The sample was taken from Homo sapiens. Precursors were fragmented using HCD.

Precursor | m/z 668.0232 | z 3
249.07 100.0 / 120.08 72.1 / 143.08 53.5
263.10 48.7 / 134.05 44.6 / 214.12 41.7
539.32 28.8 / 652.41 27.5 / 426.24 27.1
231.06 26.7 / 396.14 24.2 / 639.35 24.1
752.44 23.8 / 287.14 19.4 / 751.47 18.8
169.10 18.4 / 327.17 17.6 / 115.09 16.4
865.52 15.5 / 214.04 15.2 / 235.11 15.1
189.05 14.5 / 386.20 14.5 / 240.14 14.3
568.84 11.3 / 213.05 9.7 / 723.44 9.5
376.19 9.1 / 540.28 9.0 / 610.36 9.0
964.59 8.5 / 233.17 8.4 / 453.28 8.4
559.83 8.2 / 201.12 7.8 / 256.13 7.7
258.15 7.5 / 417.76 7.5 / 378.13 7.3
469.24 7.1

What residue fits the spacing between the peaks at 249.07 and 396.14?
Subtraction gives 147.07, which matches the residue mass of phenylalanine (F) (147.07).

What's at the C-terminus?
Aspartate, symbol D.

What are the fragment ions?
134.05 y1 +D | 249.07 y2 +D | 396.14 y3 +F | 143.08 b2 +AA | 214.12 b3 +A | 469.24 b6 +PGT | 540.28 b7 +A | 639.35 b8 +V | 752.44 b9 +L | 865.52 b10 +L | 964.59 b11 +V | 231.06 y2-H2O | 378.13 y3-H2O | 115.09 a2 | 169.10 int AP | 201.12 int VT | 235.11 int FD-CO | 240.14 int AAP | 256.13 int PGT | 258.15 int GSL | 263.10 int FD | 287.14 int TAN | 327.17 int APGT | 376.19 int LFD | 386.20 int VTAN | 426.24 int PGTAV | 539.32 int PGTAVL | 120.08 F immonium

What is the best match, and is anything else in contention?
1. AAAPGTAVLLVTANVGSLFDD (99%)

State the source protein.
Inositol polyphosphate-5-phosphatase A (INPP5A, Q14642), residues 5 to 25.

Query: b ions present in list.
b2, b3, b6, b7, b8, b9, b10 and b11.

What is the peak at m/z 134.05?
m/z 134.05 is y1: the last residue (D), charge 1+.